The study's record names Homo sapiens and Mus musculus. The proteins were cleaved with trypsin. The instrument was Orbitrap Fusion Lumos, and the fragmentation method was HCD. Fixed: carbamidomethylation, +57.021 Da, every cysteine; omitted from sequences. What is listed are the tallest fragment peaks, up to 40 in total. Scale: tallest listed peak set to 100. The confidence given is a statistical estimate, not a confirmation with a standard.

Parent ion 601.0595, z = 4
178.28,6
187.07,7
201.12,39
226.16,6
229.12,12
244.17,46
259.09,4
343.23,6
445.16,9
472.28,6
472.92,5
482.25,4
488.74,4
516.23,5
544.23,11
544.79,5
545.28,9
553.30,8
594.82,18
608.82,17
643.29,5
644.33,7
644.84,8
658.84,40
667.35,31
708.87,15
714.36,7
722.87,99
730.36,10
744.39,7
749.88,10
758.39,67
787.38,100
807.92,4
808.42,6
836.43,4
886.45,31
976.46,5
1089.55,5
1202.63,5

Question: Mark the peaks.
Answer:
244.17,y(2) +PK
343.23,y(3) +V
472.28,y(4) +E
730.36,y(6) +EE
787.38,y(7) +G
886.45,y(8) +V
229.12,b(2) +DL
976.46,b(8)
488.74,b(8)++
1089.55,b(9) +L
545.28,b(9)++
1202.63,b(10) +L
658.84,b(11)++ +N
722.87,b(12)++ +Q
482.25,b(12)+++
758.39,b(13)++ +A
807.92,b(14)++ +V
836.43,b(15)++ +G
226.16,y(2)-H2O
714.36,b(12)-NH3++
749.88,b(13)-NH3++
201.12,a(2)
187.07,int GE
259.09,int EE
445.16,int GEEE
808.42,b(14)++ iso1

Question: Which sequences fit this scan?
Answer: DLSGFYRHLLNQAVGEEEVPK, 99%

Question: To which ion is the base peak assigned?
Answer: It is y(7) at m/z 787.38: the last 7 residues (GEEEVPK), charge 1+.

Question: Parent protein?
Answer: Nuclear speckle splicing regulatory protein 1 (NSRP1, Q9H0G5, Homo sapiens), residues 179 to 199.